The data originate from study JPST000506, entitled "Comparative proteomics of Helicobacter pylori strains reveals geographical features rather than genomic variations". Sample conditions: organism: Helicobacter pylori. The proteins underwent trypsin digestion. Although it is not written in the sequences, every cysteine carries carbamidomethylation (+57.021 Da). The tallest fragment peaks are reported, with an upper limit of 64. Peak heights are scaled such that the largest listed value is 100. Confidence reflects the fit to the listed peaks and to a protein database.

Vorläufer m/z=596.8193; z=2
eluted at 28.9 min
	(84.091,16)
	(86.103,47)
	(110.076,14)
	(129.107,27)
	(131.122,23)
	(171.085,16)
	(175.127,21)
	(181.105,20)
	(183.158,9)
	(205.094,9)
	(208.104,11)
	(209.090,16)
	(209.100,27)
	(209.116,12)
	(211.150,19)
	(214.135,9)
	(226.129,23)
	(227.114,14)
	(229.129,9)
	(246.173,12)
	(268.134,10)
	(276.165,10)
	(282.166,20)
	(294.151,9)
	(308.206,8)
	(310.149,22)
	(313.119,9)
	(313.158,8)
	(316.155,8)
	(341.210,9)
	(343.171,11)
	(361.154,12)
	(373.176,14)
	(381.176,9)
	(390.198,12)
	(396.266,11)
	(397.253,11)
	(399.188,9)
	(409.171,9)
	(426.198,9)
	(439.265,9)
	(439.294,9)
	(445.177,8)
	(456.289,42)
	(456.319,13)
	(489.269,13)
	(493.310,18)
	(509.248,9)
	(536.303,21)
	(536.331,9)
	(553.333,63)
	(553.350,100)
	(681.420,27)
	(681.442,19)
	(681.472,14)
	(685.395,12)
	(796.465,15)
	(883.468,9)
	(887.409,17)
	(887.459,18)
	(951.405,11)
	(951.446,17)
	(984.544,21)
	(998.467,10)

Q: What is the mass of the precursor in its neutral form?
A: The expression (m/z − 1.00728) × 2 evaluates to 1191.624 Da.

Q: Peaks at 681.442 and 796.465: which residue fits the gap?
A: For a gap of 115.023, the match is aspartate (D), with residue mass 115.027.

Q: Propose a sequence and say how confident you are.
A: (-17.03)-QPTSDKPPIAR
Reliability: very high
Competing matches: none found

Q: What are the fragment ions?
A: 209.090: b2, 229.129: y2-17, 439.265: y4-17, 456.289: y4, 553.350: y5, 681.442: y6, 796.465: y7, 984.544: y9

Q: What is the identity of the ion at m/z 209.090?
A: What appears at m/z 209.090 is b2, namely the first 2 residues (QP), charge 1+.

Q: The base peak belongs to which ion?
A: The signal at m/z 553.350 corresponds to y5, namely the last 5 residues (PPIAR), charge 1+.

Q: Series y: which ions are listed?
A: y4, y5, y6, y7 and y9.